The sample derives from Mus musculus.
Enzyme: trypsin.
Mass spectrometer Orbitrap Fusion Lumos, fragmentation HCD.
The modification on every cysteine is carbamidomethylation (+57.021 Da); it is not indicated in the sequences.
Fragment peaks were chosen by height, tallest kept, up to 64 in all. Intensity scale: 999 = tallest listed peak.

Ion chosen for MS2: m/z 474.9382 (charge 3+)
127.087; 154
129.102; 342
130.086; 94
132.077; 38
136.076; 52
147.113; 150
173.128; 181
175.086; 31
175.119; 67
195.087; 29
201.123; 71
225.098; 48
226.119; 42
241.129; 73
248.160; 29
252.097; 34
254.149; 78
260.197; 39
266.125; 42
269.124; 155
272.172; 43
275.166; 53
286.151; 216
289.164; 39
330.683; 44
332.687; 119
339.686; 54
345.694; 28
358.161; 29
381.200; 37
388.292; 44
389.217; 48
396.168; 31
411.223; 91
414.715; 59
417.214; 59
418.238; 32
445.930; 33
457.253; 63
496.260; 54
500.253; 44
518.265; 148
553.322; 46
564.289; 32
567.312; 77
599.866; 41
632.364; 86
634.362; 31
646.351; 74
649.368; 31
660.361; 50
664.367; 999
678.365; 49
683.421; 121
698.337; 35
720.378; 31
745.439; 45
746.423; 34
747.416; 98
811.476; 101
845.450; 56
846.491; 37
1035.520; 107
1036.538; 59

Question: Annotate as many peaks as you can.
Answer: 147.113 y1, 388.292 y3, 632.364 y5, 745.439 y6, 846.491 y7, 599.866 y10(2+), 445.930 y11(3+), 225.098 b2, 381.200 b3, 289.164 b5(2+), 678.365 b6, 339.686 b6(2+), 1035.520 b9, 518.265 b9(2+), 129.102 y1-H2O, 130.086 y1-NH3, 660.361 b6-H2O, 330.683 b6-H2O(2+), 358.161 int. LED

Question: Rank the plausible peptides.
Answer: SHRPVTLEDLKK (99%)